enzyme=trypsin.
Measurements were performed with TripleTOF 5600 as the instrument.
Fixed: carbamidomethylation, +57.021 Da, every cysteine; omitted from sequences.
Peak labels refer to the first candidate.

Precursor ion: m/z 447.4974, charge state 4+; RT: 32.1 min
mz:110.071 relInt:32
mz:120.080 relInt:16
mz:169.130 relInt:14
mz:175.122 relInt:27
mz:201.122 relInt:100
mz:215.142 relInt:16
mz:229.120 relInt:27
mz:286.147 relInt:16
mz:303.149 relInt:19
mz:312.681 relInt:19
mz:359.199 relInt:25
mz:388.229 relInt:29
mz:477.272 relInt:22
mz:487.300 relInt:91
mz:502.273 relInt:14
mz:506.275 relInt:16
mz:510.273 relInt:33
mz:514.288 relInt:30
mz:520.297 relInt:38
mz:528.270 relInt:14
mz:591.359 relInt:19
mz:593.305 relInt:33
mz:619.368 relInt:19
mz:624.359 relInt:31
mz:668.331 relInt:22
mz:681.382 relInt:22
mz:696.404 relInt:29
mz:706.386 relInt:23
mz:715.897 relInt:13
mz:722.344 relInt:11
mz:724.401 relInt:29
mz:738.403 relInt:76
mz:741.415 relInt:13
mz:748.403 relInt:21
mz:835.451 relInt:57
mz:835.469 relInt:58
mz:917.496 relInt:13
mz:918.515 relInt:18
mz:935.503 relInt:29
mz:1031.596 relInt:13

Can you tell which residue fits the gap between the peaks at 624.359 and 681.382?
For a gap of 57.023, the match is glycine (G), with residue mass 57.021.

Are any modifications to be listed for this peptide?
No modifications to list.

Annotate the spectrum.
- 175.122: y1 +R
- 388.229: y3 +NV
- 487.300: y4 +V
- 624.359: y5 +H
- 312.681: y5^2
- 681.382: y6 +G
- 738.403: y7 +G
- 835.451: y8 +P
- 477.272: y13^3
- 229.120: b2 +DL
- 917.496: y9-NH3
- 706.386: y13-H2O^2
- 201.122: a2
- 110.071: imm(H)

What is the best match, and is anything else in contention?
{"DLEIERPVPGGHVNVR": 0.90}

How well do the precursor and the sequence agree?
theoretical_mz=447.4944; error=+6.7 ppm.